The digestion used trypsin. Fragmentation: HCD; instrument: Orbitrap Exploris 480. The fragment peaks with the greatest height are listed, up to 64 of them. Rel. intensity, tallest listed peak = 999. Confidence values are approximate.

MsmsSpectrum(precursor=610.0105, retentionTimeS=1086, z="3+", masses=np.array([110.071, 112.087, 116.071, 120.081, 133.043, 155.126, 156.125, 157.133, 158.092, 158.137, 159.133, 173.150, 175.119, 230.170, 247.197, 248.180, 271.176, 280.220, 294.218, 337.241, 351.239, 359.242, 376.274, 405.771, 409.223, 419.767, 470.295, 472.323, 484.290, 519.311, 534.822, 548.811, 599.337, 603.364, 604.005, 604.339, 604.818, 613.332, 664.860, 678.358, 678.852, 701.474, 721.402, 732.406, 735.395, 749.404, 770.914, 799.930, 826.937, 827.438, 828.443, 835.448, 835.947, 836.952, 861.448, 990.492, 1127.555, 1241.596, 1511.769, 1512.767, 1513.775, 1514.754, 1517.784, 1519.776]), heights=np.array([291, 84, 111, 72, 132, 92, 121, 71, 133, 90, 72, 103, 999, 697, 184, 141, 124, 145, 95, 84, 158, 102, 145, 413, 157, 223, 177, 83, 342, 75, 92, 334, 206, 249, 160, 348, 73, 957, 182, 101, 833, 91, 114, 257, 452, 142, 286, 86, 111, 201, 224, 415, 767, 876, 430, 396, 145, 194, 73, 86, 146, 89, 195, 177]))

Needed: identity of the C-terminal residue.
Arginine (R).

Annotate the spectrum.
175.119 [y(1)], 359.242 [y(3)], 472.323 [y(4)], 603.364 [y(5)], 732.406 [y(6)], 861.448 [y(7)], 990.492 [y(8)], 1127.555 [y(9)], 1241.596 [y(10)], 294.218 [b(1)^2], 701.474 [b(2)], 351.239 [b(2)^2], 419.767 [b(3)^2], 484.290 [b(4)^2], 548.811 [b(5)^2], 613.332 [b(6)^2], 678.852 [b(7)^2], 735.395 [b(8)^2], 770.914 [b(9)^2], 158.092 [y(1)-17], 271.176 [y(2)-17], 604.818 [b(6)-17^2], 604.005 [p-18^3], 604.339 [p-17^3], 110.071 [imm(H)], 112.087 [imm(R-17)], 230.170 [tag ion]

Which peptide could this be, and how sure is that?
(tmt)-K(tmt)NHEEEMLALR
Assignment confidence: confident
Other contenders: none close

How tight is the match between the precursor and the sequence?
Error in ppm: +1.0 (calculated m/z 610.0099).

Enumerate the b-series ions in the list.
b1, b2, b3, b4, b5, b6, b7, b8 and b9.